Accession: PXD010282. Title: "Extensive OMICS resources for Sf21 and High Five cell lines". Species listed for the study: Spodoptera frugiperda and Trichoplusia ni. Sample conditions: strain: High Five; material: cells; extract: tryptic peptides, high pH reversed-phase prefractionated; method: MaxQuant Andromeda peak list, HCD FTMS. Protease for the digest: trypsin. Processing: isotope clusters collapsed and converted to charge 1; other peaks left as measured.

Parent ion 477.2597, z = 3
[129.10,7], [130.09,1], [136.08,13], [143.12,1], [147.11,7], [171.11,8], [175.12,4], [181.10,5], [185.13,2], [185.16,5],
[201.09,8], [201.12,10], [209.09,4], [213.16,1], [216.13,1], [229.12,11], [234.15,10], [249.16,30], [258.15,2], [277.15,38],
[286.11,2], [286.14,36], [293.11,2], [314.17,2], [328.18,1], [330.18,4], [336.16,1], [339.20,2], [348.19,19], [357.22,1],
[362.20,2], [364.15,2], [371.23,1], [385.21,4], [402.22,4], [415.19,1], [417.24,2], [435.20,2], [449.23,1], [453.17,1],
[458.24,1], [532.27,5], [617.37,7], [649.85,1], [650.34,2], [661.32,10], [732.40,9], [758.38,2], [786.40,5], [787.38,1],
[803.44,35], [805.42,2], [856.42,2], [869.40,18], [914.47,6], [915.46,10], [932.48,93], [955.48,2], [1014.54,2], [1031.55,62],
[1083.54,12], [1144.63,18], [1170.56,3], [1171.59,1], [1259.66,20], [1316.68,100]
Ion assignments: y12 (1316.68); y8 (932.48); y9 (1031.55); b3 (286.14); y7 (803.44); y11 (1259.66); y10 (1144.63); internal-DL (229.12); internal-DL-CO (201.12); y2 (234.15); y8-NH3 (915.46); y6 (732.40); b2 (171.11); internal-EA (201.09); y5 (617.37); y1 (147.11); y1-H2O (129.10); y8-H2O (914.47); internal-LV-CO (185.16); internal-GDLV (385.21); y7++ (402.22); a3 (258.15); y3 (362.20); y2-H2O (216.13); internal-VEAD (415.19); a2 (143.12); internal-LV (213.16); y1-NH3 (130.09)
Best match: IGDLVEADRVQSK - 0.99
Mods: none
Formula: C60H104N18O22
Calculated monoisotopic mass: 1428.7573 Da
Bonds covered: 11 of 12